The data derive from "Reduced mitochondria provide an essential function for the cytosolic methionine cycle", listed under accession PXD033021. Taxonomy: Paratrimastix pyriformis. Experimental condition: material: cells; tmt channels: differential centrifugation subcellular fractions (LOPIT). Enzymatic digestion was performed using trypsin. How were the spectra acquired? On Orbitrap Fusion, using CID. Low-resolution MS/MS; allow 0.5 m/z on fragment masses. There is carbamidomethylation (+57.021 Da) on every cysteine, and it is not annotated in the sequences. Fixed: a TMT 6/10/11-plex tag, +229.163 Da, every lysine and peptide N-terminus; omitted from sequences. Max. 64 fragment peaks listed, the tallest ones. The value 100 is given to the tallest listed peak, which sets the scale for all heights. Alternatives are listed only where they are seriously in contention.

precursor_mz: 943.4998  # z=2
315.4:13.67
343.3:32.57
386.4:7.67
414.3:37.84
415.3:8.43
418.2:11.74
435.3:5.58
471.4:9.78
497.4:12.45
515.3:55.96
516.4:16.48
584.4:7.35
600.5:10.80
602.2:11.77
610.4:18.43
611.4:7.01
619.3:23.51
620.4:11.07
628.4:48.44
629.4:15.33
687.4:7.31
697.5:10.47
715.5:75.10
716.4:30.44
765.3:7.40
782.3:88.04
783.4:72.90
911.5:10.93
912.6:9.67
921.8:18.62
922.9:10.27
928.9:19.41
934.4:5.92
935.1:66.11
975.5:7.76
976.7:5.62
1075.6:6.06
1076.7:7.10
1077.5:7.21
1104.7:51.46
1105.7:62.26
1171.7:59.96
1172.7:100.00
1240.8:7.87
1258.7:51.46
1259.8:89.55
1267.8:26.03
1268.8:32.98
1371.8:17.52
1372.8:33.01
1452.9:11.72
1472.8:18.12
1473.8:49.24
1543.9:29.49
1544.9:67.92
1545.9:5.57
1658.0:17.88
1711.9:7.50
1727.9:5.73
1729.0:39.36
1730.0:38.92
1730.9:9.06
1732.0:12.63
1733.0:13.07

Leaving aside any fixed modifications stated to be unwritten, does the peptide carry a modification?
Nope.

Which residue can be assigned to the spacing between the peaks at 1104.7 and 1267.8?
It works out to 163.1, which fits tyrosine (Y) (residue mass 163.1).

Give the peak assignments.
435.3 is y3 +PYR | 619.3 is y5 +PS | 782.3 is y6 +Y | 911.5 is y7 +E | 1171.7 is y9 +PY | 1258.7 is y10 +S | 1371.8 is y11 +L | 1472.8 is y12 +T | 1543.9 is y13 +A | 343.3 is b1 +L | 414.3 is b2 +A | 515.3 is b3 +T | 628.4 is b4 +L | 715.5 is b5 +S | 975.5 is b7 +PY | 1104.7 is b8 +E | 1267.8 is b9 +Y | 1711.9 is b13 | 418.2 is y3-NH3 | 765.3 is y6-NH3 | 1240.8 is y10-H2O | 497.4 is b3-H2O | 610.4 is b4-H2O | 697.5 is b5-H2O | 315.4 is a1 | 386.4 is a2 | 600.5 is a4 | 687.4 is a5 | 1076.7 is a8 | 934.4 is precursor-H2O(2+) | 415.3 is b2 M+1 | 516.4 is b3 M+1 | 611.4 is b4-H2O M+1 | 620.4 is y5 M+1 | 629.4 is b4 M+1 | 716.4 is b5 M+1 | 976.7 is b7 M+1

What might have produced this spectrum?
LATLSPYEYPSPYR
Chance of being right: 99%

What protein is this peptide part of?
LIMR family protein (PAPYR_206, A0ABQ8UXY3), residues 172 to 185.

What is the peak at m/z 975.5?
The peak at m/z 975.5 is assigned to b7, which represents the first 7 residues (LATLSPY), charge 1+.

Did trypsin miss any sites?
There are none.